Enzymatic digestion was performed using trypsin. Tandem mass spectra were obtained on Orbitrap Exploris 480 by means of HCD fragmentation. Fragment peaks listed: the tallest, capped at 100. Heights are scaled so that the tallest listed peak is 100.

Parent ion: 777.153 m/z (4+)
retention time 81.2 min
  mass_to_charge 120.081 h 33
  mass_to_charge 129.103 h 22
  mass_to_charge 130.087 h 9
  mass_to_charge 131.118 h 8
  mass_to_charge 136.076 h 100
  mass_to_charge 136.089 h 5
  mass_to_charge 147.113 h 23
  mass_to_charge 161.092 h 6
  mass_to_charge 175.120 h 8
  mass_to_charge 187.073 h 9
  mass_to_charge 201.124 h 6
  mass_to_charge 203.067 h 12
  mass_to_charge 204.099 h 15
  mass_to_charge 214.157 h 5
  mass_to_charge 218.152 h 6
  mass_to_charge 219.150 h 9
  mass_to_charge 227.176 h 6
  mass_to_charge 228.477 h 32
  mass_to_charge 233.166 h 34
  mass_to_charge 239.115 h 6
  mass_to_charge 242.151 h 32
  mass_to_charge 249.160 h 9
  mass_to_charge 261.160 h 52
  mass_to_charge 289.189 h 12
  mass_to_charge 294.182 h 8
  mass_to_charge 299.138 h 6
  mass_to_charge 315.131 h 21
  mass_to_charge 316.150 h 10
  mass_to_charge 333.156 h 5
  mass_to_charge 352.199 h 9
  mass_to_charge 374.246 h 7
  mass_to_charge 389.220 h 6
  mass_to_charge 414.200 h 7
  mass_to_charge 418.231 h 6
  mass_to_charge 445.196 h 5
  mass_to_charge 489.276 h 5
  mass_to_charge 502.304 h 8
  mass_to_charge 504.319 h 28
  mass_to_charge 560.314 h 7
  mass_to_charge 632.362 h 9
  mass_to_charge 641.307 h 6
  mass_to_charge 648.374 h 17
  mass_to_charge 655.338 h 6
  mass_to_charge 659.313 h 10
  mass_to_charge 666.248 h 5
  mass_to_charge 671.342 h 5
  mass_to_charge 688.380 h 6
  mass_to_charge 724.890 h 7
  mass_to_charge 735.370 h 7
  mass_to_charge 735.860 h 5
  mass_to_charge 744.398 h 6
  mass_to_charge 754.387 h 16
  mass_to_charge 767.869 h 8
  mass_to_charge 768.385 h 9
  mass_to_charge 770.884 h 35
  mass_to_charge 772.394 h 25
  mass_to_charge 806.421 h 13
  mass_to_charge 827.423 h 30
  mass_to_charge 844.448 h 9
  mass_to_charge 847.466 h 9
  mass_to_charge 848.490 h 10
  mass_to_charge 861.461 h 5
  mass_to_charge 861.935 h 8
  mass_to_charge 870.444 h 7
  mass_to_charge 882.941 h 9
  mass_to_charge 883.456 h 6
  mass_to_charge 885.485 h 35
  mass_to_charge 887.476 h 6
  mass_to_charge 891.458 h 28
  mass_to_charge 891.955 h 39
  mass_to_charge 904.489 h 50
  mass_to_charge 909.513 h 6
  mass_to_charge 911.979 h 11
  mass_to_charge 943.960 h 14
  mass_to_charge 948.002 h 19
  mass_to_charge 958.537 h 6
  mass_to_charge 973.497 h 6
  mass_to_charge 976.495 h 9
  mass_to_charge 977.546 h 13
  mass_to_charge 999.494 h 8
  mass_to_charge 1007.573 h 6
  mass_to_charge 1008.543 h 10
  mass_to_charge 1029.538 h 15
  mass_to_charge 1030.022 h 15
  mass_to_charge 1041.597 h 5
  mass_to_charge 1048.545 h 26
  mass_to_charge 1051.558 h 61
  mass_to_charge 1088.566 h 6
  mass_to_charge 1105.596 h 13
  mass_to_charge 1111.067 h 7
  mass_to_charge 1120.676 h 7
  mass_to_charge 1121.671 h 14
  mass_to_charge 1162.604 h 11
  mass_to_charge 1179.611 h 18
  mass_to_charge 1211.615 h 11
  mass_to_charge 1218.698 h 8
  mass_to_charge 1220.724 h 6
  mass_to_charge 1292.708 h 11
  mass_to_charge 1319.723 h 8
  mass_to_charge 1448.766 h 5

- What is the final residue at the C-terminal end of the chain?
  Residue: lysine (K).

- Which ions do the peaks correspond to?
    136.076 imm(Y)
  891.955 y(16)²⁺ M+1
  885.485 b(8)
  770.884 y(14)²⁺
  827.423 y(15)²⁺
  891.458 y(16)²⁺
  1048.545 b(9)
  772.394 b(7)
  147.113 y(1)
  129.103 y(1)-H2O
  948.002 y(17)²⁺
  754.387 b(7)-H2O
  1029.538 y(18)²⁺
  289.189 y(3)
  1211.615 b(10)
  659.313 b(6)
  632.362 y(6)
  844.448 y(8)
  130.087 y(1)-NH3
  882.941 y(16)-NH3²⁺
  352.199 b(3)
  735.370 y(13)²⁺
  1111.067 y(19)²⁺
  201.124 y(2)-NH3
  239.115 b(2)
  218.152 y(2)
  418.231 y(4)
  973.497 y(9)
  641.307 b(6)-H2O
  671.342 y(12)²⁺

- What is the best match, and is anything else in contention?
  THLYGSLLYYLQIAQRPDEPDTLEAAK, secure
Likely interfering peptide: SDLEM(ox)QYETLQEELM(ox)ALKK [z=3] - b(2) 203.067, b(3) 316.150, b(4) 445.196, y(7) 848.490, y(9) 1105.596, y(11) 1319.723, y(12) 1448.766